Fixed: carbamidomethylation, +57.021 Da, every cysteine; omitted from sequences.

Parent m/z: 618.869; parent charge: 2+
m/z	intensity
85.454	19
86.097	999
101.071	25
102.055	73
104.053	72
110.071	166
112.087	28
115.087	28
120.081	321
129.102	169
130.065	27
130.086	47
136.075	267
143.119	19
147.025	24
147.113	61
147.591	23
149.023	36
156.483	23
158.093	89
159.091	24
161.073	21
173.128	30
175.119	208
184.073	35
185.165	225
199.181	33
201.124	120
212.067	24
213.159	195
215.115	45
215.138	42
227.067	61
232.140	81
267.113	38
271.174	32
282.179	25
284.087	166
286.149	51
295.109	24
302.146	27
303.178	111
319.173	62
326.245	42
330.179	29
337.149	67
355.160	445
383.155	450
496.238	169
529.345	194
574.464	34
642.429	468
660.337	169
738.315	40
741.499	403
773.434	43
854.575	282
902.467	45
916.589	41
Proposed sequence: EN(-nh3)GVIVILLAGR
ID confidence: fair
Measured neutral mass: 1235.723 Da
Ion assignments:
85.454	19	?
86.097	999	immonium L/I
101.071	25	?
102.055	73	a1
104.053	72	?
110.071	166	?
112.087	28	immonium R-17
115.087	28	?
120.081	321	?
129.102	169	?
130.065	27	?
130.086	47	?
136.075	267	?
143.119	19	?
147.025	24	?
147.113	61	?
147.591	23	?
149.023	36	?
156.483	23	?
158.093	89	y1-17
159.091	24	?
161.073	21	?
173.128	30	?
175.119	208	y1
184.073	35	?
185.165	225	int(VI-28)
199.181	33	?
201.124	120	?
212.067	24	?
213.159	195	int(VI)
215.115	45	y2-17
215.138	42	?
227.067	61	b2
232.140	81	y2
267.113	38	?
271.174	32	?
282.179	25	?
284.087	166	b3
286.149	51	y3-17
295.109	24	?
302.146	27	?
303.178	111	y3
319.173	62	?
326.245	42	int(IVI)
330.179	29	?
337.149	67	?
355.160	445	a4
383.155	450	b4
496.238	169	b5
529.345	194	y5
574.464	34	?
642.429	468	y6
660.337	169	?
738.315	40	?
741.499	403	y7
773.434	43	?
854.575	282	y8
902.467	45	?
916.589	41	?

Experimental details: The origin of the sample is Schistosoma mansoni. The sample: material: male head; time: adult, 45 days after mouse infection; sex: male. Cleaved with trypsin.